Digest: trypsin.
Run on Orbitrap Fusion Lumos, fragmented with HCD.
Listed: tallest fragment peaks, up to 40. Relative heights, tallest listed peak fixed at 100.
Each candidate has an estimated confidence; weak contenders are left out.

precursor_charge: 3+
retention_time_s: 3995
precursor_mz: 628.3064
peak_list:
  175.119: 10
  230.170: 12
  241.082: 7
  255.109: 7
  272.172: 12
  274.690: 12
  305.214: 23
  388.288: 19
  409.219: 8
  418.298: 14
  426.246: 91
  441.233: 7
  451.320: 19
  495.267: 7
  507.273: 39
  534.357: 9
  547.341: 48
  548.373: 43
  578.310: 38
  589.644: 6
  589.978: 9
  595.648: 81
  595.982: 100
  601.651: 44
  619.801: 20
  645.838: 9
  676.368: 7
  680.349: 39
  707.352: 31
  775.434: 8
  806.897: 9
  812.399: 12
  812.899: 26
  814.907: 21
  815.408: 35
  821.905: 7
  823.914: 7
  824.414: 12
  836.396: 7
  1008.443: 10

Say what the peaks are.
  175.119 y1 +R
  272.172 y2 +P
  426.246 y4 +PG
  418.298 b1 +[TMTpro]-L
  547.341 b2 +E
  775.434 b4 +PM
  645.838 b8^2
  409.219 y4-NH3
  495.267 y5-H3PO4
  441.233 y8-H3PO4^2
  619.801 y11-H3PO4^2
  680.349 b9-H3PO4^2
  595.648 parent-H3PO4^3
  305.214 whole tag
  595.982 parent-H3PO4^3 M+1

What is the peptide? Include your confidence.
[TMTpro]-LEPMETERS[Phospho]PGPR (confidence 99%)

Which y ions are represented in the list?
y1, y2 and y4.

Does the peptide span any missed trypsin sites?
1 found, after R8.

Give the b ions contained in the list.
b1, b2, b4 and b8.